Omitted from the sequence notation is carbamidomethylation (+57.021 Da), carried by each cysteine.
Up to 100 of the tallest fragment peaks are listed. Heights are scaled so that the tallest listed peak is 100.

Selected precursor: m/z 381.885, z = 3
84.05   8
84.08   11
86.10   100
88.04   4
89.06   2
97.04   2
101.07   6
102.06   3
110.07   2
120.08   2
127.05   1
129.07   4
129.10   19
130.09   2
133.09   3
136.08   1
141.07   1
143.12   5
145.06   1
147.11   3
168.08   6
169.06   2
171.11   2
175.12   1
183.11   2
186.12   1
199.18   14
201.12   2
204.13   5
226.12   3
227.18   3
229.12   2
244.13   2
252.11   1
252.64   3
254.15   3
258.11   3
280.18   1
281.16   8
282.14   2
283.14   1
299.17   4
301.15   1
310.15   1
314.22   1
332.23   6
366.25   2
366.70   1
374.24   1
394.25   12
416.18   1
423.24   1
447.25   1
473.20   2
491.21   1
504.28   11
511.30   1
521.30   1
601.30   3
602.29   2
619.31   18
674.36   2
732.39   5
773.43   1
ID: QGILLDGDKGK (prob. 99%)
Molecular formula: C49H86N14O17
Calculated monoisotopic mass: 1142.6295 Da
Backbone bonds with an ion: 7 of 10
Protein: 4-hydroxyphenylpyruvate dioxygenase-like protein (HPDL, Q96IR7)
Organism: Homo sapiens
Measured neutral mass: 1142.633 Da
Order not fixed by the main ion series: Q1-I3, G7-D8
Fragment annotation:
* 84.05 = Q-17 immonium
* 84.08 = K-17 immonium
* 86.10 = L/I immonium
* 88.04 = D immonium
* 101.07 = a1
* 129.10 = y1-18
* 130.09 = y1-17
* 143.12 = internal GI-28
* 147.11 = y1
* 168.08 = b2-18
* 169.06 = b2-17
* 171.11 = internal GI
* 186.12 = y2-18
* 199.18 = internal IL-28
* 201.12 = internal LD-28
* 204.13 = y2
* 227.18 = internal IL
* 229.12 = internal LD
* 244.13 = y5-17(2+)
* 252.64 = y5(2+)
* 281.16 = b3-18
* 282.14 = b3-17
* 299.17 = b3
* 301.15 = y6-18(2+)
* 310.15 = y6(2+)
* 332.23 = y3
* 366.70 = y7(2+)
* 394.25 = b4-18
* 416.18 = internal DGDK
* 423.24 = y8(2+)
* 504.28 = y5
* 601.30 = y6-18
* 619.31 = y6
* 732.39 = y7

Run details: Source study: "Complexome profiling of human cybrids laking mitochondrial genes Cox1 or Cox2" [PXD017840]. Species sampled: Homo sapiens. Blue-native PAGE of mitochondrial complexes, lanes cut into 60 slices; in-gel reduction, alkylation, trypsin digestion; nano-LC C18 30 min gradient on Q Exactive Plus, data-dependent acquisition, label-free. Experimental condition: run type: fraction series; strain: 143B osteosarcoma-derived cybrid; genotype: lacking mitochondrial MT-CO1 (Cox1); extract: blue-native gel slice, in-gel tryptic digest; fraction: 32. The protein sample was treated with trypsin for digestion. Note that fragmentation was by HCD.